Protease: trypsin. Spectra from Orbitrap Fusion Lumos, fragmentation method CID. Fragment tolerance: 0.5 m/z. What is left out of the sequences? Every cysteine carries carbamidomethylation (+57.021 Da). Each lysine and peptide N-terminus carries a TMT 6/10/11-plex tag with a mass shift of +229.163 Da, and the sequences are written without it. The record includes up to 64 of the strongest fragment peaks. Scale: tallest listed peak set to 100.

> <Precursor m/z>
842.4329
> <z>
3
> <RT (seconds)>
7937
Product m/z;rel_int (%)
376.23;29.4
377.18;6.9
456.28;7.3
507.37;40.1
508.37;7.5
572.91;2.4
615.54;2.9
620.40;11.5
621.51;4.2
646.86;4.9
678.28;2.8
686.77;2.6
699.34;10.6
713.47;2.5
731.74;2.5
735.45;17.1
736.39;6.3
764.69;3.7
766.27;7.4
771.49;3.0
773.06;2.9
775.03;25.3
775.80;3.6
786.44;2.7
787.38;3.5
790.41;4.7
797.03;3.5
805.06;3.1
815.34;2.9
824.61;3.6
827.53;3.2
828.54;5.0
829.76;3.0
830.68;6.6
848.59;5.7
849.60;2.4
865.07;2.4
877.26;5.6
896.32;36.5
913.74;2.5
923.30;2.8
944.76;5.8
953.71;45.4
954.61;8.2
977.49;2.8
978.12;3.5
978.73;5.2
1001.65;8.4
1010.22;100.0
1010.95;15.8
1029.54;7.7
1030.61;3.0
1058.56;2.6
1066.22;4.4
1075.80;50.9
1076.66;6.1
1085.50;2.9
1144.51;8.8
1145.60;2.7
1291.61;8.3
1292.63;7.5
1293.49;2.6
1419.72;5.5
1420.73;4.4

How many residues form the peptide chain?
17 residues in total.

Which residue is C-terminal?
Lysine (K)

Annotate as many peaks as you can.
y1 +K = 376.23, y2 +M = 507.37, y3 +L = 620.40, y4 +D = 735.45, y5 +L = 848.59, y6 +E = 977.49, y14(2+) = 978.12, b2 +LL = 456.28, b4 +DQ = 699.34, b5 +S = 786.44, b7 +DQ = 1029.54, b8 +D = 1144.51, b8(2+) = 572.91, b9 +F = 1291.61, b10 +Q = 1419.72, b11(2+) +E = 775.03, b13(2+) +EL = 896.32, b14(2+) +D = 953.71, b15(2+) +L = 1010.22, b16(2+) +M = 1075.80, y1 iso1 = 377.18, y2 iso1 = 508.37, y3 iso1 = 621.51, y4 iso1 = 736.39, y5 iso1 = 849.60, b7 iso1 = 1030.61, b8 iso1 = 1145.60, b9 iso1 = 1292.63, b10 iso1 = 1420.73

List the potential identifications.
LLDQSDQDFQEELDLMK
Conf.: confident

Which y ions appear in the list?
y1, y2, y3, y4, y5, y6 and y14.

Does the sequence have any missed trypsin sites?
Zero missed sites.

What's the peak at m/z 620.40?
The identity of the m/z 620.40 peak is y3: the last 3 residues (LMK), charge 1+.